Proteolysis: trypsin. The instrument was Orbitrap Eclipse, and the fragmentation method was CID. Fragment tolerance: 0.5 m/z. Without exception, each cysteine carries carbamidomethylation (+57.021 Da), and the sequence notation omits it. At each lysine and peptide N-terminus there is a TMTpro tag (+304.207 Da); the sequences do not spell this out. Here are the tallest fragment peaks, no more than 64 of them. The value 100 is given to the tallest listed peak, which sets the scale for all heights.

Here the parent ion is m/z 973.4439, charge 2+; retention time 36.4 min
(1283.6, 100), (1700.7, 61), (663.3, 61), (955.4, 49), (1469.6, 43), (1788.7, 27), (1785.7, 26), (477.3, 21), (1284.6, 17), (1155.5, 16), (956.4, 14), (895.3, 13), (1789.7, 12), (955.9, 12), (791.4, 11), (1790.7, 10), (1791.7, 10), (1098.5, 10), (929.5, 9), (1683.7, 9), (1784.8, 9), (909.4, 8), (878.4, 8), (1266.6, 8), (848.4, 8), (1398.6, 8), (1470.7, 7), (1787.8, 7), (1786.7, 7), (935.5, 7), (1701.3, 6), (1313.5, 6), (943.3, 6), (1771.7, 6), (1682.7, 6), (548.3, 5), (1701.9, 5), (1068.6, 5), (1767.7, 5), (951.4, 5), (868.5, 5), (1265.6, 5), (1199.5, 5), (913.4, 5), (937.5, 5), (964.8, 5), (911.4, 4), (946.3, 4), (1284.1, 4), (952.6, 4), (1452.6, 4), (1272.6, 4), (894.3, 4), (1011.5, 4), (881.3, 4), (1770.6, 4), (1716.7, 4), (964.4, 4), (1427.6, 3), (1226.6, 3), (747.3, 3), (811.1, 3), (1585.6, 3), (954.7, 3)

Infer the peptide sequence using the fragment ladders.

Precursor neutral mass is 1944.873 Da (m/z 973.4439, charge state 2+).

With water plus a proton (19.018) as the starting point, the y ladder from the C-terminus reads:
y(n) 747.3: +728.3 = residues not identified by this step
y(n) 848.4: +101.1 = T
y(n) 1011.5: +163.1 = Y
y(n) 1068.6: +57.1 = G
y(n) 1155.5: +86.9 = S
y(n) 1226.6: +71.1 = A
y(n) 1283.6: +57.0 = G
y(n) 1398.6: +115.0 = D
y(n) 1469.6: +71.0 = A
Taking the last y ion from MH+ leaves 476.3 = a gap that fits A + T, or D + G, after taking off the terminal +304.21 (order open)

The b-ion series, read from the N-terminus, with a start of 1.007 (one proton):
b2 477.3: +476.3 = a gap that fits A + T, or D + G, after taking off the terminal +304.21 (order open)
b3 548.3: +71.0 = A
b4 663.3: +115.0 = D
b(n) 791.4: +128.1 = a gap that fits Q, or A + G (order open)
b(n) 878.4: +87.0 = S
b(n) 935.5: +57.1 = G
b(n) 1098.5: +163.0 = Y
b(n) 1199.5: +101.0 = T
b(n) 1313.5: +114.0 = N
b(n) 1427.6: +114.1 = N
b(n) 1585.6: +158.0 = a gap that fits A + S, or G + T (order open)
b(n) 1700.7: +115.1 = D
b(n) 1771.7: +71.0 = A
The gap from the last b ion to the whole peptide (MH+, less water) is 156.2, which corresponds to R

Combined: <476.3>ADGASGYTNN<158.0>DAR. These steps give only the mass of each gap.

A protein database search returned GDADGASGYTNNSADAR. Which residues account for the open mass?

- [TMTpro]-GD: calculated 476.256, observed 476.3
- SA: calculated 158.069, observed 158.0
The peptide's calculated mass is 1944.873 Da.

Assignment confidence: 99%
Fragment ions:
747.3,y7
848.4,y8
1011.5,y9
1068.6,y10
1155.5,y11
1226.6,y12
1283.6,y13
1398.6,y14
1469.6,y15
477.3,b2
548.3,b3
663.3,b4
791.4,b6
878.4,b7
935.5,b8
1098.5,b9
1199.5,b10
1313.5,b11
1427.6,b12
1585.6,b14
1700.7,b15
1771.7,b16
1265.6,y13-H2O
1266.6,y13-NH3
1452.6,y15-NH3
1682.7,b15-H2O
1683.7,b15-NH3
964.4,p-H2O++
1470.7,y15 iso1